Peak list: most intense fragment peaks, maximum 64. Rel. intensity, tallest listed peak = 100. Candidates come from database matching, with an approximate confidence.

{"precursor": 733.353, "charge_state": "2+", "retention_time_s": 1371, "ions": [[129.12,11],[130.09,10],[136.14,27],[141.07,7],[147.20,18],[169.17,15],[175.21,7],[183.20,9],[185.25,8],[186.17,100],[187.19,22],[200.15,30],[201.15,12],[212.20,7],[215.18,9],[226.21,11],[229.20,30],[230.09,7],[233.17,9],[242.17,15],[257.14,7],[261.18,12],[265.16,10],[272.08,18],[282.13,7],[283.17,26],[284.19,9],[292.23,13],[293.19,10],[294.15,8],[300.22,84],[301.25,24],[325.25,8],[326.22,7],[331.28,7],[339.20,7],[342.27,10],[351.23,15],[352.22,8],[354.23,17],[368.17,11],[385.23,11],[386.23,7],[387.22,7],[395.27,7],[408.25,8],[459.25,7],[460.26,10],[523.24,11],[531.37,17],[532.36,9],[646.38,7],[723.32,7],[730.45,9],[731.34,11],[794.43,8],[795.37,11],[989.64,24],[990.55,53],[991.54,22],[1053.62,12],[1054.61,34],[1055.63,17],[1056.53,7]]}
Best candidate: ANNIPYM[Oxidation]DAEALK
Estimated confidence: 0.99
Calculated monoisotopic mass: 1464.6919 Da; Protein match: Large ribosomal subunit protein uL1 (LOC413868, A0A7M7GQC3); Protein positions: 79-91; Precursor neutral mass: 1464.691 Da
Interpreted peaks: 186.17 is b2; 300.22 is b3; 136.14 is imm(Y); 283.17 is b3-NH3; 147.20 is y1; 531.37 is y5; 242.17 is y2-H2O; 169.17 is b2-NH3; 1053.62 is y9; 385.23 is a4; 129.12 is y1-H2O; 460.26 is y4; 282.13 is b3-H2O; 395.27 is b4-H2O; 331.28 is y3; 646.38 is y6

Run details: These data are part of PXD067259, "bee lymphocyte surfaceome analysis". Species sampled: Apis mellifera. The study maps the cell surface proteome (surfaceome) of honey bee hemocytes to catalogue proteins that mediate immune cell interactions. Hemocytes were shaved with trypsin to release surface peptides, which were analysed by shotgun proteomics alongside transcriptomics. Conditions of this sample: material: hemocytes; extract: cell-surface tryptic shaving peptides. For digestion, trypsin was used. Spectra were recorded on Orbitrap Exploris 240 using HCD fragmentation. Low-resolution MS/MS; allow 0.5 m/z on fragment masses.